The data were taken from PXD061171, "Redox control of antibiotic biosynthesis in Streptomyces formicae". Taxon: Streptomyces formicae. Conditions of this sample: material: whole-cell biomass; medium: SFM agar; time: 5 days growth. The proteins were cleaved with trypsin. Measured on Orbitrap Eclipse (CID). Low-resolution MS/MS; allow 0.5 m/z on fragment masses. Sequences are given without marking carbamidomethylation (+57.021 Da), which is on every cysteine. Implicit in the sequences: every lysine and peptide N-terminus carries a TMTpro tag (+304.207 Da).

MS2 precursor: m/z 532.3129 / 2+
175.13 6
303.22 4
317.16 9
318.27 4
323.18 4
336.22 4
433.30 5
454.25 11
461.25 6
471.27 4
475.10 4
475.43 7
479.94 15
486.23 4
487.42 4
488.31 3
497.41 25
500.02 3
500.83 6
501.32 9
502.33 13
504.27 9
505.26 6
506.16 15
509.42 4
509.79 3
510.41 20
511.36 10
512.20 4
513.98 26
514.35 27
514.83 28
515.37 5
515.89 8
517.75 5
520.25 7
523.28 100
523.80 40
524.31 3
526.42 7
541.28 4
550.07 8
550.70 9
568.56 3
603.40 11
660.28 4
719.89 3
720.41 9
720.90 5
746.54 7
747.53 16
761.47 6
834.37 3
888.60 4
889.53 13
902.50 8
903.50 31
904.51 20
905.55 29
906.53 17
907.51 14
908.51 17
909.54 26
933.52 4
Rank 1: GIQGTQR
P(correct): 90%
Runners-up: n/a
Formula: C38[13C]7H79N13[15N]2O14 | Protein match: Multi-component regulatory system-11 (KY5_1132c, A0A291Q312) | Organism: Streptomyces formicae | Observed mass: 1062.611 Da
Peak identities: 175.13 (y1); 303.22 (y2); 461.25 (y4); 475.43 (b2); 603.40 (b3); 660.28 (b4); 761.47 (b5); 889.53 (b6); 523.28 (precursor-H2O²⁺)